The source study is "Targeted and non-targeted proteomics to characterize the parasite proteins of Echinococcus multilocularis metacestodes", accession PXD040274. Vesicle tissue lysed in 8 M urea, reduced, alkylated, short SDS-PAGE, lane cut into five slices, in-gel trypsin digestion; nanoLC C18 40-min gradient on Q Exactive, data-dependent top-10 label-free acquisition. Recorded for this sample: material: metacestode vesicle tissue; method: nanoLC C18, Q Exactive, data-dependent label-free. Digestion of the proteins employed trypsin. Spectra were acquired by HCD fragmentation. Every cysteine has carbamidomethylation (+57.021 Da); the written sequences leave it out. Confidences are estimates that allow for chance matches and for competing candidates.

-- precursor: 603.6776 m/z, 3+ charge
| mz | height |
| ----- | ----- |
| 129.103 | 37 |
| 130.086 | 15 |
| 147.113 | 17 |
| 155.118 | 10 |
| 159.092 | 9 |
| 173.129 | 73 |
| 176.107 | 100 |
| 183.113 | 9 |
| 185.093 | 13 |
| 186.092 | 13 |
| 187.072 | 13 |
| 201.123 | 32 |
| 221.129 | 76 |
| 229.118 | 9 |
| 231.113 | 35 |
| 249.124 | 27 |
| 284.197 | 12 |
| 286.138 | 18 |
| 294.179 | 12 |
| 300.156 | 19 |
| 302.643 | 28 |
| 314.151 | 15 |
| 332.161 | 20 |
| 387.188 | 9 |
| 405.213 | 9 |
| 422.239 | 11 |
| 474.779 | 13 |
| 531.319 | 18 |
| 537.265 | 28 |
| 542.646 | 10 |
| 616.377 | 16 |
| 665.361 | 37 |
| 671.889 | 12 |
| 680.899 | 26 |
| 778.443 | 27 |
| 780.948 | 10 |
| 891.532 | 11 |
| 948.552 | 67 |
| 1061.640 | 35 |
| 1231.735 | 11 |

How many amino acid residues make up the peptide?
Peptide length = 16 residues.

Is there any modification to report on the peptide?
No.

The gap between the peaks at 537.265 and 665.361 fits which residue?
A residue mass of 128.095, that of lysine (K), matches the observed gap of 128.096.

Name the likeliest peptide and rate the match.
FTTVEGLLGLIKDQFK (0.99)

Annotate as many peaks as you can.
129.10 -> y1-H2O | 130.09 -> y1-NH3 | 147.11 -> y1 | 173.13 -> internal TV-CO | 183.11 -> internal TV-H2O | 187.07 -> internal EG | 201.12 -> internal TV | 221.13 -> a2 | 229.12 -> internal VE | 231.11 -> b2-H2O | 249.12 -> b2 | 284.20 -> internal GLL | 286.14 -> internal VEG | 294.18 -> y2 | 300.16 -> internal EGL | 332.16 -> b3-H2O | 387.19 -> internal TVEG | 405.21 -> y3-NH3 | 422.24 -> y3 | 474.78 -> y8^2+ | 531.32 -> y9^2+ | 537.27 -> y4 | 616.38 -> y11^2+ | 665.36 -> y5 | 671.89 -> y12-H2O^2+ | 680.90 -> y12^2+ | 778.44 -> y6 | 780.95 -> y14^2+ | 891.53 -> y7 | 948.55 -> y8 | 1061.64 -> y9 | 1231.74 -> y11

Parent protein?
Zinc finger protein ZPR1 (EmuJ_001174200, A0A068XU65), residues 331 to 346.

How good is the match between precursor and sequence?
The calculated m/z equals 603.6767; accordingly, the error equals +1.4 ppm.

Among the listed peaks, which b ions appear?
b2.

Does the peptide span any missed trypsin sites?
Count: 1. Location: after K12.